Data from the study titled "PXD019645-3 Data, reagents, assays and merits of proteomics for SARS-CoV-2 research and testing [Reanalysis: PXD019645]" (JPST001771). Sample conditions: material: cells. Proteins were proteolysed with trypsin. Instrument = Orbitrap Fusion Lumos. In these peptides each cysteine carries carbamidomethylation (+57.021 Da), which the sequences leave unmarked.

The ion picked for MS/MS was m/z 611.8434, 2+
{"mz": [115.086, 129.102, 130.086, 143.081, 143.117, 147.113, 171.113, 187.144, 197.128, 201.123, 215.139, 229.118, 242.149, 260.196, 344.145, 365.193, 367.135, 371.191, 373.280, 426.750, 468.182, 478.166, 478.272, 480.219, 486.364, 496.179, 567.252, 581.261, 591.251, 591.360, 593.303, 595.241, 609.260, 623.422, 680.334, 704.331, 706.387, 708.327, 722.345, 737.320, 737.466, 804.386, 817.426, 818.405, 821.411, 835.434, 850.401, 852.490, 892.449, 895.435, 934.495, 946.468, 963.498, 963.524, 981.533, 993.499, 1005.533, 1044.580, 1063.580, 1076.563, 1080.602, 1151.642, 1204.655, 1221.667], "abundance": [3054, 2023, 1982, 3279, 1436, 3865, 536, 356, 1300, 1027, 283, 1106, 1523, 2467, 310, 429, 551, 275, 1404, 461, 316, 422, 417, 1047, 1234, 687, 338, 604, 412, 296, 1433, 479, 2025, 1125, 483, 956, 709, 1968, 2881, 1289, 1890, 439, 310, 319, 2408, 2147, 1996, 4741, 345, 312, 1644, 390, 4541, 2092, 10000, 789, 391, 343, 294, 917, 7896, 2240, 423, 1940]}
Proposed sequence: AAVEDNHLLIK, firm, 99%
Modifications: none; Monoisotopic mass: 1221.6717 Da; Matched intensity: 66%; Backbone bonds with an ion: 10 of 10; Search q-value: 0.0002; Observed mass: 1221.672 Da; Order not shown by the fragments: none
Ions assigned: 981.533 [y8+]; 1080.602 [y9+]; 852.490 [y7+]; 147.113 [y1+]; 143.081 [b2+]; 115.086 [a2+]; 260.196 [y2+]; 1151.642 [y10+]; 963.524 [y8-H2O+]; 129.102 [y1-H2O+]; 850.401 [b8+]; 130.086 [y1-NH3+]; 737.466 [y6+]; 242.149 [b3+]; 143.117 [internal AV-CO]; 373.280 [y3+]; 737.320 [b7+]; 486.364 [y4+]; 623.422 [y5+]; 229.118 [internal VE]; 480.219 [internal DNHL]; 201.123 [internal VE-CO]; 1076.563 [b10+]; 496.179 [internal EDNH]; 367.135 [internal DNH]; 171.113 [internal AV]; 426.750 [y7++]; 365.193 [internal NHL]; 946.468 [b9-NH3+]; 344.145 [internal VED]; 1063.580 [y9-NH3+]; 371.191 [b4+]